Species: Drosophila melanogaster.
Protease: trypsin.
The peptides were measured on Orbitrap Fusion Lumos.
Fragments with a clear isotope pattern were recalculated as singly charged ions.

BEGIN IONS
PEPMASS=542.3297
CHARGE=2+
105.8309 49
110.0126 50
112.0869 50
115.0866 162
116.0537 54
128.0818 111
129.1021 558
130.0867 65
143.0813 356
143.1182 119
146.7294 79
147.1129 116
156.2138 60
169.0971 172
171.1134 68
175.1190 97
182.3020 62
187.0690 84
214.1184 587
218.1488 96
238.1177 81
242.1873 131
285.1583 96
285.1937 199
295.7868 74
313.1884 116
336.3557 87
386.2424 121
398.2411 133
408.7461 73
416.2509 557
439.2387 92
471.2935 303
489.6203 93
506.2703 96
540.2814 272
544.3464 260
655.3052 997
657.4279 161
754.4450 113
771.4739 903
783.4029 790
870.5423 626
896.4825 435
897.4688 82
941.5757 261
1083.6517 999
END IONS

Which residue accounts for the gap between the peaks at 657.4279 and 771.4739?
The gap comes to 114.0460. The residue that fits is asparagine (N), residue mass 114.0429.

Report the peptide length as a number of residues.
It has 11 residues.

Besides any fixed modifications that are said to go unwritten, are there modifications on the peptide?
No reportable modification.

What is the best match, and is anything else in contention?
AAAVNIKPTAK
Confidence in the match: 99%
Close rivals: n/a

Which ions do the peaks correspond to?
115.0866: a2
129.1021: y1-H2O
130.0867: y1-NH3
143.0813: b2
143.1182: int AV-CO
147.1129: y1
171.1134: int AV
214.1184: b3
218.1488: y2
242.1873: int IK
285.1583: int AVN
285.1937: a4
313.1884: b4
386.2424: y7++
398.2411: y4-H2O
416.2509: y4
471.2935: y9++
544.3464: y5
657.4279: y6
754.4450: y7-NH3
771.4739: y7
870.5423: y8
941.5757: y9
1083.6517: p

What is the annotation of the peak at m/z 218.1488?
The ion observed at m/z 218.1488 is y2. It represents the last 2 residues (AK), charge 1+.

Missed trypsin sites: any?
Zero.

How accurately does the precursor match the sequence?
The error is 0.0 ppm, given a calculated m/z of 542.3297.

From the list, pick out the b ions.
b2, b3 and b4.